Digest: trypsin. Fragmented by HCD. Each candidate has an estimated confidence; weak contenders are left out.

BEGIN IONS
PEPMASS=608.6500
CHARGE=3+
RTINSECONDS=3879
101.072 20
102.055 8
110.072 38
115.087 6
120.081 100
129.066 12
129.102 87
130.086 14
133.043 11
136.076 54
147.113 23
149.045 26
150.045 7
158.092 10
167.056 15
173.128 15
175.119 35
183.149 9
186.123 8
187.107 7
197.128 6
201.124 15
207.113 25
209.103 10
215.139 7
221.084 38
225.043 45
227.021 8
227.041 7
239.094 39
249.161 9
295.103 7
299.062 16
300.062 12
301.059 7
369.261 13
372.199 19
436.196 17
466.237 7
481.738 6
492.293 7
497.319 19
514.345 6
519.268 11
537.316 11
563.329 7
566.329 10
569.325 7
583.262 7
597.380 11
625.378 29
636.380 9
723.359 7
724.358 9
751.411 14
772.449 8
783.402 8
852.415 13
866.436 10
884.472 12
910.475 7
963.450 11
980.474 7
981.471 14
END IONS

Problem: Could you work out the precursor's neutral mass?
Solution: A neutral mass of 1822.928 Da follows from (m/z − 1.00728) × 3.

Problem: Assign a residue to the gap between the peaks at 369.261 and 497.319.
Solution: The distance between the peaks is 128.058, which fits the residue mass of glutamine (Q), 128.059.

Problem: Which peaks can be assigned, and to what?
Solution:
147.11 → y1
537.32 → y4
636.38 → y5
751.41 → y6
866.44 → y7
981.47 → y8
369.26 → b3
497.32 → b4
249.16 → b4^2
625.38 → b5
772.45 → b6
129.10 → y1-H2O
130.09 → y1-NH3
963.45 → y8-H2O
120.08 → b2-NH3^2
597.38 → a5
101.07 → Q immonium

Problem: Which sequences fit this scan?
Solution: RVLQQFADN[Deamidated]DVSRFK (0.99)

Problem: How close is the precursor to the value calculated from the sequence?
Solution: A theoretical m/z of 608.6515 puts the error at -2.4 ppm.

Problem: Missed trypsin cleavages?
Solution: 2, C-terminal to R1 and R13.